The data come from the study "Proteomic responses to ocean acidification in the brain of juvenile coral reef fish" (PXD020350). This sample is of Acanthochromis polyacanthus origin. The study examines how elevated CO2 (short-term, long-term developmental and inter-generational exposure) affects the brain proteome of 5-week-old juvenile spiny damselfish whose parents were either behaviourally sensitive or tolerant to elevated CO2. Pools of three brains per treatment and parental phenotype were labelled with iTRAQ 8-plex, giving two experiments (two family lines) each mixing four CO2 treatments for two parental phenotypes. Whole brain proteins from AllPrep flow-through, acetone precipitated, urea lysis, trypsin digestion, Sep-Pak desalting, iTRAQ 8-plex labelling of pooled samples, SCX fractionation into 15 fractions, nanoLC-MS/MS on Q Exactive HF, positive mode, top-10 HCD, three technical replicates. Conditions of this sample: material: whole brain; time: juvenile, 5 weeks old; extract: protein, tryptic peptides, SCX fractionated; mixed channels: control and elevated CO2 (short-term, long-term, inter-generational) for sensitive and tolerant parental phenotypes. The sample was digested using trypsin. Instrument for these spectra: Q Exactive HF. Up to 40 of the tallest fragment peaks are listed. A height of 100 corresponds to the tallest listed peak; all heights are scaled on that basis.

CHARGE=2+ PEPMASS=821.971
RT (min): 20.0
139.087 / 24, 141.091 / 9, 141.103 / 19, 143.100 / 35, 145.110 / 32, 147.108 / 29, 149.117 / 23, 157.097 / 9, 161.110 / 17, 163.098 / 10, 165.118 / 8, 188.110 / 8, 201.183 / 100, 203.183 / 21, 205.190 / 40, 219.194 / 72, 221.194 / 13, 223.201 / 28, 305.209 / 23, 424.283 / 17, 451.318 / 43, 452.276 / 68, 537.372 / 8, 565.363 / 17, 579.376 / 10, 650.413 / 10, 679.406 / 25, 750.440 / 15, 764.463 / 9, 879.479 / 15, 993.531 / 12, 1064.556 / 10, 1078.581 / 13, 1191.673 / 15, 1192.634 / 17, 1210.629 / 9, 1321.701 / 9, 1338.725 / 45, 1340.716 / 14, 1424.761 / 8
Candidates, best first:
- [iTRAQ8plex]-FLNAENAQK[iTRAQ8plex], 99%
Modified residues: an iTRAQ 8-plex tag on the N-terminus and an iTRAQ 8-plex tag on K9
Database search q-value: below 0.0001
Protein: Ran-specific GTPase-activating protein (A0A3Q1F9X8)
Protein positions: 141-149
Taxon: Acanthochromis polyacanthus
Measured neutral mass: 1641.927 Da
Residues the ladder does not order: none
What each peak is:
139.087 / 24 (?), 141.091 / 9 (?), 141.103 / 19 (?), 143.100 / 35 (?), 145.110 / 32 (?), 147.108 / 29 (?), 149.117 / 23 (?), 157.097 / 9 (?), 161.110 / 17 (?), 163.098 / 10 (?), 165.118 / 8 (?), 188.110 / 8 (?), 201.183 / 100 (?), 203.183 / 21 (?), 205.190 / 40 (?), 219.194 / 72 (?), 221.194 / 13 (?), 223.201 / 28 (?), 305.209 / 23 (?), 424.283 / 17 (a1), 451.318 / 43 (y1), 452.276 / 68 (b1), 537.372 / 8 (a2), 565.363 / 17 (b2), 579.376 / 10 (y2), 650.413 / 10 (y3), 679.406 / 25 (b3), 750.440 / 15 (b4), 764.463 / 9 (y4), 879.479 / 15 (b5), 993.531 / 12 (b6), 1064.556 / 10 (b7), 1078.581 / 13 (y7), 1191.673 / 15 (y8), 1192.634 / 17 (b8), 1210.629 / 9 (?), 1321.701 / 9 (?), 1338.725 / 45 (?), 1340.716 / 14 (?), 1424.761 / 8 (?)